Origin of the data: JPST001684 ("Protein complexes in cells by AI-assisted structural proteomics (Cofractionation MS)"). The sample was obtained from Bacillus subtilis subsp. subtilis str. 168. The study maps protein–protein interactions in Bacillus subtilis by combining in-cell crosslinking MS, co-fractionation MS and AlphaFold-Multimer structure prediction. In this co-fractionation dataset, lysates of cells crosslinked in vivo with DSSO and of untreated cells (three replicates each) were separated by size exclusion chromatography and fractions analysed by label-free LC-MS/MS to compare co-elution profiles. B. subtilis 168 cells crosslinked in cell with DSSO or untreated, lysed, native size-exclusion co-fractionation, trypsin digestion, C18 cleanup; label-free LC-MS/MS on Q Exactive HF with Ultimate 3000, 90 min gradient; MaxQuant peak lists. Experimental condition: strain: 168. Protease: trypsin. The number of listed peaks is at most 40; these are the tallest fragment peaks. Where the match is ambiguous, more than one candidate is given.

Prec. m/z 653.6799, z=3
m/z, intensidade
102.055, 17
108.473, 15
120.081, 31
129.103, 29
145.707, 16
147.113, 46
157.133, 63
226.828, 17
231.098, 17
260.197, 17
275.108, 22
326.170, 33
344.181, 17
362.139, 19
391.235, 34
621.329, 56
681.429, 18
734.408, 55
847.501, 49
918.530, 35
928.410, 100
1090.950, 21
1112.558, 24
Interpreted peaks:
147.113	y1 +K
260.197	y2 +I
391.235	y3 +M
621.329	y5 +SE(me)
734.408	y6 +L
847.501	y7 +I
918.530	y8 +A
928.410	b8
1112.558	b10 +LA
129.103	y1-H2O
231.098	ET internal
275.108	E(me)M internal
326.170	ETL-H2O internal
344.181	ETL internal
362.139	SE(me)M internal
102.055	immonium E
120.081	immonium F
Likeliest peptide: FHETLNEGLAILSE(me)MIK
Conf.: highly likely
Mods: methylation on E14
Formula: C88H143N21O27S
Calculated mass: 1958.0183 Da
Backbone bonds with an ion: 8 of 16
Protein's organism: Bacillus subtilis